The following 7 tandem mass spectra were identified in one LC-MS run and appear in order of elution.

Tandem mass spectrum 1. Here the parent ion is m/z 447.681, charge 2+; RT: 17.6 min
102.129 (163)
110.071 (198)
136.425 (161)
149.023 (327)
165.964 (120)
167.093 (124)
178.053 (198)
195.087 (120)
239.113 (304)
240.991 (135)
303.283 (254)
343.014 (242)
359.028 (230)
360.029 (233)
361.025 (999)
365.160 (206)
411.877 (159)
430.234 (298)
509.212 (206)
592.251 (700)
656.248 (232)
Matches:
- THM[+15.9949]SSC[+57.0215]R, probability 0.90
Molecular formula: C32H55N13O13S2 | Intensity explained: 29% | Bond coverage: 2 of 6 | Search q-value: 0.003 | Taxon: Homo sapiens
Peak annotations:
immonium H	110.071
b2	239.113
y4	509.212
y5-CH4SO	592.251
y5	656.248

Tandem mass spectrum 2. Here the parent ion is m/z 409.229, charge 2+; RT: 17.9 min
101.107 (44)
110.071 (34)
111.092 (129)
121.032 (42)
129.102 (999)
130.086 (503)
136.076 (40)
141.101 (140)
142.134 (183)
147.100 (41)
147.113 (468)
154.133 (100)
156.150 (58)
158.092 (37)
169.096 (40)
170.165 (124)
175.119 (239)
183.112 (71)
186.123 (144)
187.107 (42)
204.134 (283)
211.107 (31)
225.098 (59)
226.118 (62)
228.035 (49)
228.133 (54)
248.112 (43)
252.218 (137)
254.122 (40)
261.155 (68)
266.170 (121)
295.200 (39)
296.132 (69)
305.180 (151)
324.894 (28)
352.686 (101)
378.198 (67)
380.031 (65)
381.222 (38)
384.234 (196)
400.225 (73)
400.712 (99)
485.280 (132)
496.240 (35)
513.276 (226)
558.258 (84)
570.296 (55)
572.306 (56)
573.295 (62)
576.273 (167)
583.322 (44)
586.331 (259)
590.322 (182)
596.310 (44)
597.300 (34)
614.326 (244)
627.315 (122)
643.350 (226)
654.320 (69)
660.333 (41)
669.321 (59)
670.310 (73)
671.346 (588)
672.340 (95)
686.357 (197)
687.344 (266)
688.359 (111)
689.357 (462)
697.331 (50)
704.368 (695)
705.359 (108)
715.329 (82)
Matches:
- LNRETGK, probability 0.99
Molecular formula: C33H60N12O12 | Intensity explained: 63% | Bond coverage: 6 of 6 | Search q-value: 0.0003 | Taxon: Homo sapiens
Peak annotations:
immonium K	101.107
y1-H2O	129.102
y1-NH3	130.086
y1	147.113
y2-H2O	186.123
y2-NH3	187.107
y2	204.134
b2-NH3	211.107
b2	228.133
y3	305.180
y6++	352.686
b3	384.234
parent-H2O++	400.225
parent-NH3++	400.712
a4	485.280
b4	513.276
y5-H2O	572.306
y5-NH3	573.295
a5	586.331
y5	590.322
b5-H2O	596.310
b5-NH3	597.300
b5	614.326
a6	643.350
b6-NH3	654.320
b6	671.346
y6-H2O	686.357
y6-NH3	687.344
y6	704.368

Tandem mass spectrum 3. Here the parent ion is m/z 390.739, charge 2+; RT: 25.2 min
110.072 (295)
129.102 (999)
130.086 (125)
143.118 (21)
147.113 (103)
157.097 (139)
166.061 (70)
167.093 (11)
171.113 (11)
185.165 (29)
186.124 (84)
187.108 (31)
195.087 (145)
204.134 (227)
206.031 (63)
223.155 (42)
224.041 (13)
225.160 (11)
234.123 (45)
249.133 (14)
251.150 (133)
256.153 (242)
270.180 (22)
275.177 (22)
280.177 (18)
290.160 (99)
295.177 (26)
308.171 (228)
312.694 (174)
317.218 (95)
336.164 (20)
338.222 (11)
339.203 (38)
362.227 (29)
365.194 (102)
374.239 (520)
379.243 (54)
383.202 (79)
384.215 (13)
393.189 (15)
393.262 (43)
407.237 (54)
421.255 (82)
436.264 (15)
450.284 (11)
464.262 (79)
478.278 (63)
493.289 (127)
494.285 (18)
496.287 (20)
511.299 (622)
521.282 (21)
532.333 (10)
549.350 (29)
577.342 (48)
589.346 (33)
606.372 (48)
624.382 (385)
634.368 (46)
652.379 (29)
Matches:
- GVIHGLGK, probability 0.99
Molecular formula: C35H61N11O9 | Intensity explained: 84% | Bond coverage: 7 of 7 | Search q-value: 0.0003 | Taxon: Homo sapiens
Peak annotations:
immonium H	110.072
a2	129.102
y1-NH3	130.086
internal GL-CO	143.118
y1	147.113
b2	157.097
internal HG-CO	167.093
internal GL	171.113
y2-H2O	186.124
y2-NH3	187.108
internal HG	195.087
y2	204.134
internal IH-CO	223.155
internal IH	251.150
y5++	256.153
b3	270.180
internal IHG	308.171
y6++	312.694
y3	317.218
y7++	362.227
internal HGLG	365.194
y4	374.239
a4	379.243
b4	407.237
internal IHGL	421.255
a5	436.264
b5	464.262
y5	511.299
a6	549.350
b6	577.342
a7	606.372
y6	624.382
b7	634.368

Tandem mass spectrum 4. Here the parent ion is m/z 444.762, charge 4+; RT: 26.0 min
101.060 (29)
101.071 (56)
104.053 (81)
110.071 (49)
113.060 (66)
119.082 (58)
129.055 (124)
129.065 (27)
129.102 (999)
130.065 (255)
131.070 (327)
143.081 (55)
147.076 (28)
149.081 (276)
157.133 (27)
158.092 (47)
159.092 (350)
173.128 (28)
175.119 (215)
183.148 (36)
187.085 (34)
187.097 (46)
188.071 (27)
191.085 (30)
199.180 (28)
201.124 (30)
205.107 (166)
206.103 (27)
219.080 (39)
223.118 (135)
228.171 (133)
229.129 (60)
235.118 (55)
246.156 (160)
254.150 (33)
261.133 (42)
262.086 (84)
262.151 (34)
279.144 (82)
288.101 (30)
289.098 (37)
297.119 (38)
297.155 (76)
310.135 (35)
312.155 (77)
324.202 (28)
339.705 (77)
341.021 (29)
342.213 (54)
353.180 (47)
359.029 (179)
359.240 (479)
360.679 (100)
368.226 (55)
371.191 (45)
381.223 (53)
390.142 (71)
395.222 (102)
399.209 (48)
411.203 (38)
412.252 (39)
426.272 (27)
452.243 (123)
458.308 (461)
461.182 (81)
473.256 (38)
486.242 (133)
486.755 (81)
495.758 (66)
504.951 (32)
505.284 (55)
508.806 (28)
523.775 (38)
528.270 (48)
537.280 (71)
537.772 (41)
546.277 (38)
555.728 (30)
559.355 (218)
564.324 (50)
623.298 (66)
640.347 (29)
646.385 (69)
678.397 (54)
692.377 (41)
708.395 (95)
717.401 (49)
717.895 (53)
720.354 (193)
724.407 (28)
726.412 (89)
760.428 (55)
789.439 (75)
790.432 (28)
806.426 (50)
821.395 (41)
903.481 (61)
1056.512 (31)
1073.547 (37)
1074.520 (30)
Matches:
- VKPPVRNPQNSTVLAR, probability 0.99
Molecular formula: C77H134N26O22 | Intensity explained: 25% | Bond coverage: 9 of 15 | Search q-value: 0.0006 | Taxon: Homo sapiens
Peak annotations:
immonium Q	101.071
y1-NH3	158.092
y1	175.119
b2	228.171
y2-NH3	229.129
y2	246.156
y3-NH3	342.213
y3	359.240
y4	458.308
b9++	508.806
y5	559.355
internal PPVRN	564.324
y6	646.385
y13-H2O++	717.401
y13-NH3++	717.895
y13++	726.412
y7	760.428
Likely interfering peptide: TC[+57.0215]QAWSSMTPHSHSR [z=4] - b2 262.086, y2 262.151, b3 390.142, y3 399.209, b4 461.182, y4 486.242, y5 623.298, y6 720.354, y7 821.395

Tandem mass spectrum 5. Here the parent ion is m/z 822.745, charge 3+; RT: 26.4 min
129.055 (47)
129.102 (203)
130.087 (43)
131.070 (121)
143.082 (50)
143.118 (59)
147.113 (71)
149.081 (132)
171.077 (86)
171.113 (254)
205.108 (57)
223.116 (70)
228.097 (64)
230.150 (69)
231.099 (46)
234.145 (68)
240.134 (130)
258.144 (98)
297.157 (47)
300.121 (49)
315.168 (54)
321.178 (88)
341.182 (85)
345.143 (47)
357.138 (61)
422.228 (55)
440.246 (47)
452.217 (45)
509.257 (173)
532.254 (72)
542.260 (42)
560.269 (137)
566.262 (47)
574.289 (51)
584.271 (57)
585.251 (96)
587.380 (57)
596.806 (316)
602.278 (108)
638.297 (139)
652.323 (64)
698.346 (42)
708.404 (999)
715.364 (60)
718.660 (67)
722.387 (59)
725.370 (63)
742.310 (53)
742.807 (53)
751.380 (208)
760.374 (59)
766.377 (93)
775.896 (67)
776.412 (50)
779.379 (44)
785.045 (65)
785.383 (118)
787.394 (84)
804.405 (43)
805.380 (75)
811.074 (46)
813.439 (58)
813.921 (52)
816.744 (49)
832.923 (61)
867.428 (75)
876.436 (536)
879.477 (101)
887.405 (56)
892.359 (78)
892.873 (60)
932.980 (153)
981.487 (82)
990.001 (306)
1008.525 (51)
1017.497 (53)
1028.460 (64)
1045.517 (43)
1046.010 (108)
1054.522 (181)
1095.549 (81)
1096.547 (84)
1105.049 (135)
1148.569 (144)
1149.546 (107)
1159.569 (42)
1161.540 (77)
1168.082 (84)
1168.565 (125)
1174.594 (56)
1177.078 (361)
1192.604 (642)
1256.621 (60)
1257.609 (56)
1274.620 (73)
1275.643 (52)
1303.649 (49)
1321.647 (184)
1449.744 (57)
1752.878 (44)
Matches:
- IGSTENISNTKEPSEKLESTSSK, probability 0.99
Molecular formula: C101H172N28O43 | Intensity explained: 66% | Bond coverage: 22 of 22 | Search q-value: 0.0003 | Taxon: Homo sapiens
Peak annotations:
y1-H2O	129.102
y1-NH3	130.087
a2	143.118
y1	147.113
b2	171.113
a3	230.150
internal TE	231.099
y2	234.145
b3-H2O	240.134
b3	258.144
internal NIS-H2O	297.157
internal NIS	315.168
y3	321.178
b4-H2O	341.182
internal TEN	345.143
y4	422.228
y8++	440.246
y5	509.257
b6-H2O	584.271
b6-NH3	585.251
y11++	596.806
b6	602.278
y6	638.297
y12-H2O++	652.323
b7-NH3	698.346
b7	715.364
y13++	725.370
y7	751.380
y14++	775.896
y22+++	785.045
y22+++ M+1	785.383
parent-H2O+++	816.744
y15++	832.923
y16-H2O++	867.428
y16++	876.436
y8	879.477
y17++	932.980
y18-NH3++	981.487
y18++	990.001
y9	1008.525
b10	1017.497
y19-H2O++	1045.517
y19-NH3++	1046.010
y19++	1054.522
y10	1095.549
y20-NH3++	1096.547
y20++	1105.049
y21++	1148.569
y22-H2O++	1168.082
y22-NH3++	1168.565
y11-H2O	1174.594
y22++	1177.078
y11	1192.604
b12-H2O	1256.621
b12-NH3	1257.609
b12	1274.620
y12-H2O	1303.649
y12	1321.647
y13	1449.744

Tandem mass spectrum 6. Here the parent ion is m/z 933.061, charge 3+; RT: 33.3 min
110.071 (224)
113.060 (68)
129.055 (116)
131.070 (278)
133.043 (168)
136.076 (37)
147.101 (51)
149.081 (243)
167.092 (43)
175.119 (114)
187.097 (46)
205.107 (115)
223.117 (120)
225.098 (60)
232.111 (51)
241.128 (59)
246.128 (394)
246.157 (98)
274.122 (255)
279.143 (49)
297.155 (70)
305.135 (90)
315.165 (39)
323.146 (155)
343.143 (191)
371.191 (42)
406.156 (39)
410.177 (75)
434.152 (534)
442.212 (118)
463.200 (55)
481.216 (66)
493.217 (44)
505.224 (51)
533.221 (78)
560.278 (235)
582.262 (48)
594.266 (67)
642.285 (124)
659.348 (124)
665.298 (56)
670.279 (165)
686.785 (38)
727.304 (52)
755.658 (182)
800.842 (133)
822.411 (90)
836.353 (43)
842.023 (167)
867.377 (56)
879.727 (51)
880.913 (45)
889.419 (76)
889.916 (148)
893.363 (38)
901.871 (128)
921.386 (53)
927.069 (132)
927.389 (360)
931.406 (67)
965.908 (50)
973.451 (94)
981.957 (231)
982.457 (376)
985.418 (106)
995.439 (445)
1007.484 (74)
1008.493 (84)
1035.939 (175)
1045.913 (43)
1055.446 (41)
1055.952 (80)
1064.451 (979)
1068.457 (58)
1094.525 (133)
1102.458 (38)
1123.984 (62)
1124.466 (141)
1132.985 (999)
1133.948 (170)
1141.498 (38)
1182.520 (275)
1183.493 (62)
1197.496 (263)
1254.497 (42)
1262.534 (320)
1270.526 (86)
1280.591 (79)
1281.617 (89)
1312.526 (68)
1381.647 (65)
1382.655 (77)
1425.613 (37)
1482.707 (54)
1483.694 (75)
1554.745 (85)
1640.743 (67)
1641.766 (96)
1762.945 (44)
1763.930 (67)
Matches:
- C[+57.0215]LC[+57.0215]VHGTC[+57.0215]NNRIDSDGAC[+57.0215]LTGTC[+57.0215]R, probability 0.99
Molecular formula: C106H177N39O40S5 | Intensity explained: 56% | Bond coverage: 15 of 23 | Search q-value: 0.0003 | Taxon: Homo sapiens
Peak annotations:
immonium H	110.071
a1	133.043
y1	175.119
a2	246.128
b2	274.122
a3	406.156
b3	434.152
y4	493.217
a4	505.224
b4	533.221
y5	594.266
a5	642.285
b5	670.279
b11++	686.785
b6	727.304
b13++	800.842
y22+++	842.023
y7	867.377
b15-NH3++	893.363
b15++	901.871
y8-NH3	921.386
parent-NH3+++	927.389
b17++	965.908
y17++	985.418
y9	995.439
y18++	1035.939
b18++	1045.913
y19-H2O++	1055.446
y19-H2O++ M+1	1055.952
y19++	1064.451
b19++	1102.458
y20-H2O++	1123.984
y20-NH3++	1124.466
y20++	1132.985
y21++	1182.520
y11	1197.496
y22++	1262.534
y12	1312.526
y13	1425.613

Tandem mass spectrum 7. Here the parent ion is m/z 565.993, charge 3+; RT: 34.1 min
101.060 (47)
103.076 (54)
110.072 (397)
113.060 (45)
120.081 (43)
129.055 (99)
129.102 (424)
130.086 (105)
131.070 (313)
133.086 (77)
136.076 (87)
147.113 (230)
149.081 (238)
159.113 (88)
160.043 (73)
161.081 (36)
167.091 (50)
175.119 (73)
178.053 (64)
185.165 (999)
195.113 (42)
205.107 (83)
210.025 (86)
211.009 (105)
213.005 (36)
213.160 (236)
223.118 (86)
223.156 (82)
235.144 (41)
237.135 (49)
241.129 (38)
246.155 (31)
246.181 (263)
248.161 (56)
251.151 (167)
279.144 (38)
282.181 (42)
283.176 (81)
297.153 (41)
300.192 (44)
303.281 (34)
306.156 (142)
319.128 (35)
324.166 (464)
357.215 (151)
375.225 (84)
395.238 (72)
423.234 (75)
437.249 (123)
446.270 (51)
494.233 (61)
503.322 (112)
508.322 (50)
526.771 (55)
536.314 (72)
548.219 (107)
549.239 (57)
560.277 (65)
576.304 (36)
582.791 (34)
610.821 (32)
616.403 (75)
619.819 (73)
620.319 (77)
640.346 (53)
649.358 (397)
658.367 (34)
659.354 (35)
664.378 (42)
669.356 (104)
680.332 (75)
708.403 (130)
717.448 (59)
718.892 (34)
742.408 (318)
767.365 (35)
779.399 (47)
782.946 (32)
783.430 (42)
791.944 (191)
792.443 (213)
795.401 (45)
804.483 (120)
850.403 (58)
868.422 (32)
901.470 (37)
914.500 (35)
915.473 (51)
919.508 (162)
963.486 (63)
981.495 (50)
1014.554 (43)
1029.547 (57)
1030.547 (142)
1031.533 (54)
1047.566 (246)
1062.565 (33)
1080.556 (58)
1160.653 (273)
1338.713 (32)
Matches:
- IVSVHLQDSTLKEVK, probability 0.99
Molecular formula: C75H130N20O24 | Intensity explained: 64% | Bond coverage: 14 of 14 | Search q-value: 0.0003 | Taxon: Homo sapiens
Peak annotations:
immonium H	110.072
y1-H2O	129.102
y1-NH3	130.086
y1	147.113
a2	185.165
b2	213.160
internal HL-CO	223.156
internal VH	237.135
y2	246.181
internal HL	251.151
b3-H2O	282.181
b3	300.192
internal SVH-H2O	306.156
internal SVH	324.166
y3-H2O	357.215
y3	375.225
internal VSVH	423.234
internal SVHL	437.249
internal HLQD	494.233
y4	503.322
a5	508.322
b5	536.314
y5	616.403
y11-H2O++	640.346
y11++	649.358
y6	717.448
y13++	742.408
y14-H2O++	782.946
y14-NH3++	783.430
y14++	791.944
y14++ M+1	792.443
y7	804.483
y8	919.508
y9-H2O	1029.547
y9-NH3	1030.547
y9	1047.566
b10-H2O	1062.565
b10	1080.556
y10	1160.653

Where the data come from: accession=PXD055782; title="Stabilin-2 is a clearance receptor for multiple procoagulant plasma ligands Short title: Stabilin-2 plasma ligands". Organism(s): Homo sapiens. Recorded for this sample: material: cultured cells incubated with human plasma; treatment: human plasma and biotin (TurboID proximity labeling); extract: streptavidin pull-down of biotinylated proteins. The peptides result from digestion with trypsin. Acquisition: HCD on Q Exactive.